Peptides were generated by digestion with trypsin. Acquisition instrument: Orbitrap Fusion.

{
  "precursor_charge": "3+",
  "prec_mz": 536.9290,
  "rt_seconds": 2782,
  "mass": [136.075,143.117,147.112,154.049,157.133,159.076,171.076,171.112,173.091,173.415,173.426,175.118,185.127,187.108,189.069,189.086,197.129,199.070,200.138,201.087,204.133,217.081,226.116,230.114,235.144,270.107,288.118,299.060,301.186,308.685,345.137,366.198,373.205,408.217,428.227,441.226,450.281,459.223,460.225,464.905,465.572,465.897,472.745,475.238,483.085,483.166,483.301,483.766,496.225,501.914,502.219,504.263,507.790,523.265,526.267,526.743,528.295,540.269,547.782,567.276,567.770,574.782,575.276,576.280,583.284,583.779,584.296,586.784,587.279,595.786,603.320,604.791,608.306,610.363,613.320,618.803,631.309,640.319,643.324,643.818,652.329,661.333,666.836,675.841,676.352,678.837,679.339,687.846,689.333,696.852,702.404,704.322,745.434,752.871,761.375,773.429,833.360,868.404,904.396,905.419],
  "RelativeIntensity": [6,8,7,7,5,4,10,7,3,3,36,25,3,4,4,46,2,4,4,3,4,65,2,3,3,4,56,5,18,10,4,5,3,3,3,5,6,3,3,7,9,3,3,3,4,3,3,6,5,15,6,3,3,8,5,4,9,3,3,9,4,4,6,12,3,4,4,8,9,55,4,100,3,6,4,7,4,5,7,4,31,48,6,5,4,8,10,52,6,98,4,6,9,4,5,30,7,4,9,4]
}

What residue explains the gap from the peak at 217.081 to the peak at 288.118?
A difference of 71.037 is observed; it matches alanine (A), residue mass 71.037.

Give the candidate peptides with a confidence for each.
SEALGGSFEDRRER
Chance of being right: 99%

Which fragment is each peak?
143.117 [internal LG-CO]; 157.133 [internal AL-CO]; 171.112 [internal LG]; 173.091 [internal EA-CO]; 175.118 [y1]; 185.127 [internal AL]; 189.086 [a2]; 199.070 [b2-H2O]; 201.087 [internal EA]; 217.081 [b2]; 270.107 [b3-H2O]; 288.118 [b3]; 308.685 [y4 2+]; 366.198 [y5 2+]; 441.226 [y11 3+]; 464.905 [y12 3+]; 567.276 [y9-H2O 2+]; 567.770 [y9-NH3 2+]; 576.280 [y9 2+]; 595.786 [y10-H2O 2+]; 604.791 [y10 2+]; 652.329 [y11-H2O 2+]; 661.333 [y11 2+]; 687.846 [y12-H2O 2+]; 696.852 [y12 2+]; 761.375 [y13 2+]